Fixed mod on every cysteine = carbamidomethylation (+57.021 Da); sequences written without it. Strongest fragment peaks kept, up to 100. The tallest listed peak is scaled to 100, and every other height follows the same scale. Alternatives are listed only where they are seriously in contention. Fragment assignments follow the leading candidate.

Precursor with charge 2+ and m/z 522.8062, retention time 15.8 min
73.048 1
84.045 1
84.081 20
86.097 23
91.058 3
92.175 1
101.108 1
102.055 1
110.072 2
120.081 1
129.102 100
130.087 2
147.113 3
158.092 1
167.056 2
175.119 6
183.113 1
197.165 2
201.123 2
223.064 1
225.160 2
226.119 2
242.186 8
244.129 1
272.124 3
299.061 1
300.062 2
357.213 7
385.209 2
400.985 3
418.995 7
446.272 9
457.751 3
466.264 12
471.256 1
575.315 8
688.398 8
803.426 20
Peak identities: 84.05 Imm-E-H2O, 84.08 Imm-K-NH3, 86.10 Imm-L/I, 101.11 Imm-K, 102.06 Imm-E, 158.09 y(1)-NH3+, 175.12 y(1)+, 225.16 b(2)-NH3+, 242.19 b(2)+, 357.21 b(3)+, 446.27 y(4)+, 457.75 y(8)-NH3++, 466.26 y(8)++, 575.32 y(5)+, 688.40 y(6)+, 803.43 y(7)+
First choice: LKDIEGTIR [confident, 99%]
Monoisotopic mass: 1043.5975 Da
Explained intensity: 47%
Bonds covered: 6 of 8
From protein: D-3-phosphoglycerate dehydrogenase (serA, B6EKP8)
Protein positions: 396-404

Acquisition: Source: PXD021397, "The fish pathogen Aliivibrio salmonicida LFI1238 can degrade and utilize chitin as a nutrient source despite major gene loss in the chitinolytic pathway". The biological source of the sample is Aliivibrio salmonicida LFI1238. Recorded for this sample: strain: LFI1238; medium: minimal medium with 1% beta-chitin as sole carbon source; time: mid-exponential phase. Digest: trypsin. The instrument was Q Exactive, and the fragmentation method was HCD.